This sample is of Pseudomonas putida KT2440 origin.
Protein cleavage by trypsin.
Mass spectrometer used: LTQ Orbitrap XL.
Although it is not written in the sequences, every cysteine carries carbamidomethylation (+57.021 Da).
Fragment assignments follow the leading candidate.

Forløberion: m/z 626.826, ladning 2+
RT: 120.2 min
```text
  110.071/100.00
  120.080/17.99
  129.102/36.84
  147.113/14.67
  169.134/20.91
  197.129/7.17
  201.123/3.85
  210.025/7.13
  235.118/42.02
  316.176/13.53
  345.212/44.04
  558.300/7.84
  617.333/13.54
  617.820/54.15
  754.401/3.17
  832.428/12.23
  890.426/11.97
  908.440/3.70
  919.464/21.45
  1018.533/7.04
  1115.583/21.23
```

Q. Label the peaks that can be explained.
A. immonium H 110.07, immonium F 120.08, y1-H2O 129.10, y1 147.11, int(PV-CO) 169.13, int(PV) 197.13, b2 235.12, b3-H2O 316.18, y3 345.21, y10^2+ 558.30, parent-H2O^2+ 617.82, y7 832.43, b8-H2O 890.43, b8 908.44, y8 919.46, y9 1018.53, y10 1115.58

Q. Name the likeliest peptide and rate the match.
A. HPVSPWGFPTK
Assignment confidence: very strong
Other candidates: none in contention

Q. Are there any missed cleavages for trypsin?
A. No, none.

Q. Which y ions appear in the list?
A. y1, y3, y7, y8, y9 and y10.

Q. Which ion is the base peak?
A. m/z 110.071 represents immonium H, namely the immonium ion of histidine.

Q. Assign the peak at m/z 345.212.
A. The signal at m/z 345.212 corresponds to y3, namely the last 3 residues (PTK), charge 1+.